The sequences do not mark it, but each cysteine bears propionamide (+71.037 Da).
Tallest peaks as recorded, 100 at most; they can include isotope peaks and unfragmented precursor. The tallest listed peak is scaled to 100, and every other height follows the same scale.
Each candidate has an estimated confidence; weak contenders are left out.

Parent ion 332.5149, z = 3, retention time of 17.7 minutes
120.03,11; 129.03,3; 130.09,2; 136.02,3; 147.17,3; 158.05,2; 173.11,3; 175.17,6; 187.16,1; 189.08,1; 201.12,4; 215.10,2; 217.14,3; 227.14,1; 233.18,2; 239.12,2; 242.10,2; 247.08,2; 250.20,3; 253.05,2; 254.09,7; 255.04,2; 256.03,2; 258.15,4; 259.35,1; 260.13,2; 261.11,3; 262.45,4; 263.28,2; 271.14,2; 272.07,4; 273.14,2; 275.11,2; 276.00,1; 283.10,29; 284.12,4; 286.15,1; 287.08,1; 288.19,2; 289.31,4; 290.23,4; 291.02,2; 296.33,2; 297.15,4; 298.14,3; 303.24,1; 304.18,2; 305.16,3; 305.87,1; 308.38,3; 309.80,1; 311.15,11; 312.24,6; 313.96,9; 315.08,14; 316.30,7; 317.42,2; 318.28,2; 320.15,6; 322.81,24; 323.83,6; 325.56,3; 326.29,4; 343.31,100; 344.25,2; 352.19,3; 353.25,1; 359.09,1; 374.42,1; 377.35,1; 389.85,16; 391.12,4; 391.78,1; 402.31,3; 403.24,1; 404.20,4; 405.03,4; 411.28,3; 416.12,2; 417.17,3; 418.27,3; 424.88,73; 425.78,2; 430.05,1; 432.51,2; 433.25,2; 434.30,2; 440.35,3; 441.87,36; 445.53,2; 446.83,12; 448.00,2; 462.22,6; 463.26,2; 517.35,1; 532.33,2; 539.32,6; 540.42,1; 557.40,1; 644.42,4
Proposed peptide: FYGERPVK
Certainty: moderate, 80%
Assignments:
mz,ion
120.03,Imm-F
136.02,Imm-Y
147.17,y1
283.10,a2
311.15,b2
315.08,y5 2+
343.31,y3 or y6 2+
424.88,y7 2+

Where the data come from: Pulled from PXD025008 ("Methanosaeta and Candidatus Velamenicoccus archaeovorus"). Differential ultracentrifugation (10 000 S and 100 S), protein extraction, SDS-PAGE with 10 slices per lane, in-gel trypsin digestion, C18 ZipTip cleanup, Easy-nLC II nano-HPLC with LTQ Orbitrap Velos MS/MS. Sample conditions: run type: fraction series; organism: Methanosaeta and Candidatus Velamenicoccus archaeovorus (enrichment culture); material: cells; medium: methanogenic medium with limonene as carbon source; extract: 10 000 S pellet (10kS cells); fraction: gel slice 02. The enzyme used for digestion was trypsin. The instrument in this experiment was LTQ Orbitrap Velos; ions were fragmented by CID. Fragments were measured at unit resolution, so match them within 0.5 m/z.